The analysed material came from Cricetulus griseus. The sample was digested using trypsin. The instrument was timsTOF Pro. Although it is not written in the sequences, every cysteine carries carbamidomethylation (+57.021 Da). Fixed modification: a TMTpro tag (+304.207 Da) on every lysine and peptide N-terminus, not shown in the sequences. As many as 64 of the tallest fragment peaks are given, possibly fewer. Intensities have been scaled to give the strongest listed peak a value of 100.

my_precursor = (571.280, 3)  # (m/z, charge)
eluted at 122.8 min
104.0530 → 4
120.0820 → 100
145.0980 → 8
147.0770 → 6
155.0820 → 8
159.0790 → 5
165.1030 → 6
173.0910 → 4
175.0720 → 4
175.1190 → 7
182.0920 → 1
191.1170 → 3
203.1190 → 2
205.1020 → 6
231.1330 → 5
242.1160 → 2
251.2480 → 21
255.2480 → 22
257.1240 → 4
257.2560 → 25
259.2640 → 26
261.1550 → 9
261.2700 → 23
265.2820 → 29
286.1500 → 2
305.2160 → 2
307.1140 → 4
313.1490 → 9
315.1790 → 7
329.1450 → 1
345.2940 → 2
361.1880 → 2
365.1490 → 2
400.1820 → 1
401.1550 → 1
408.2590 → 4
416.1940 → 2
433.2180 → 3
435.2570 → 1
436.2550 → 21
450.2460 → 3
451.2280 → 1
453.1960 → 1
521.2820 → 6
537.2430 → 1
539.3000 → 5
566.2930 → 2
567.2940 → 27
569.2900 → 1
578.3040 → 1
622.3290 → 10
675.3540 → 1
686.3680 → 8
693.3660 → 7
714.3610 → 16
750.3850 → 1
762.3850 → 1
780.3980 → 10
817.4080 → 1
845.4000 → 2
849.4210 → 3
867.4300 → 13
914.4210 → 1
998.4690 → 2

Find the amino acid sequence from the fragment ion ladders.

Given a precursor m/z of 571.280 and a charge of 3+, the neutral mass equals 1710.818 Da.

y series, C-terminal residue first, counted from water plus a proton (19.018):
y1 175.1190: +156.1012 = R
y3 450.2460: +275.1270 = a gap consistent with F + Q
y4 521.2820: +71.0360 = A
y5 622.3290: +101.0470 = T
y6 693.3660: +71.0370 = A
y7 780.3980: +87.0320 = S
y8 867.4300: +87.0320 = S
y9 998.4690: +131.0390 = M
The last y ion falls 713.36 short of MH+, which corresponds to a gap, left open

b series, N-terminal end first, starting from the mass of a proton (1.007):
b1 436.2550: +435.2477 = M with the terminal +304.21
b2 567.2940: +131.0390 = M
b3 714.3610: +147.0670 = F
b4 845.4000: +131.0390 = M

Sequence with mass gaps: MMFMSSATA[275.1270 Da]R.

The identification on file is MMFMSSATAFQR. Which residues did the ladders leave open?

FQ accounts for the 275.1270 gap (calc. 275.127).
Peptide mass: 1710.822 Da (calculated).

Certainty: near certain
What each peak is:
F immonium	120.0820
b2	567.2940
b1	436.2550
b3	714.3610
y8	867.4300
y5	622.3290
y7	780.3980
a3	686.3680
internal-AT-CO	145.0980
internal-AT-H2O	155.0820
y1	175.1190
y6	693.3660
y4	521.2820
internal-SS-CO	147.0770
a2	539.3000
a1	408.2590
internal-SS	175.0720
internal-AT	173.0910
M immonium	104.0530
y3	450.2460
y8-H2O	849.4210
y3-NH3	433.2180
tag ion	305.2160
b4	845.4000
y9	998.4690
y2-NH3	286.1500
b5-H2O	914.4210
y7-H2O	762.3850
y6-H2O	675.3540
a4	817.4080